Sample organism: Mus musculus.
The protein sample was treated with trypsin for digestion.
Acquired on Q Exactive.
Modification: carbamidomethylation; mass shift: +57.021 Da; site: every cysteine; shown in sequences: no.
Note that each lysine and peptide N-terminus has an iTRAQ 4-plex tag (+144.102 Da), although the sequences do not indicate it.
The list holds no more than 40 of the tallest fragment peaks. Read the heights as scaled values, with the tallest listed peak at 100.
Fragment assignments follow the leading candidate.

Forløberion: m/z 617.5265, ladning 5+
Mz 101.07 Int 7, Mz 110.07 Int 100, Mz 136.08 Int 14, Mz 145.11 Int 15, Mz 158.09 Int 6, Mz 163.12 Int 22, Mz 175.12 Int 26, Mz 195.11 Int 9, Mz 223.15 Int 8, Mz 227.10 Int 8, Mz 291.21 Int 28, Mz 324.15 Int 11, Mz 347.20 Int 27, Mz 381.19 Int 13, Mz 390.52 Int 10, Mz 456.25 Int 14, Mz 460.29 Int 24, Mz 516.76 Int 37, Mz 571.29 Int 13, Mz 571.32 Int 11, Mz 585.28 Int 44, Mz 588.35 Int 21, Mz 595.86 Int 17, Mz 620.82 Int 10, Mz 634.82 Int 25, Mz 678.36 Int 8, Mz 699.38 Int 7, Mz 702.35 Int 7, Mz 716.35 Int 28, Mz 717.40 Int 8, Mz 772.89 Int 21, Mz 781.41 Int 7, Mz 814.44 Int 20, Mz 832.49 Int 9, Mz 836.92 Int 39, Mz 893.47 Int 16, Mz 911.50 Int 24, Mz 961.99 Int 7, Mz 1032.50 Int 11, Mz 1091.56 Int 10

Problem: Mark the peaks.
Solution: imm H = 110.07, b8²⁺ = 585.28, b12²⁺ = 836.92, b7²⁺ = 516.76, b10²⁺ = 716.35, y3 = 347.20, y1 = 175.12, b9²⁺ = 634.82, y4 = 460.29, y8 = 911.50, y5 = 588.35, b11²⁺ = 772.89, y7 = 814.44, b13²⁺ = 893.47, cleaved tag = 145.11, y8²⁺ = 456.25, imm Y = 136.08, y5-NH3 = 571.32, b7 = 1032.50, int(PPE) = 324.15, b8³⁺ = 390.52, int(PP) = 195.11, int(PE) = 227.10, b14²⁺ = 961.99, y6-H2O = 699.38, imm Q = 101.07, y1-NH3 = 158.09

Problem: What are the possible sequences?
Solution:
  GCGPEKDHVYLQLHHLPPEQLATR [99%]

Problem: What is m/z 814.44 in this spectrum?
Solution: m/z: 814.44 | Ion: y7 | Description: the last 7 residues (PEQLATR), charge 1+

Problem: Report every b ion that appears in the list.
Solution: b7, b8, b9, b10, b11, b12, b13 and b14.

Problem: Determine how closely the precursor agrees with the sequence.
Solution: Computed m/z 617.5276, giving -1.7 ppm error.

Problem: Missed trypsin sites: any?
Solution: Yes; the enzyme missed 1, after K6.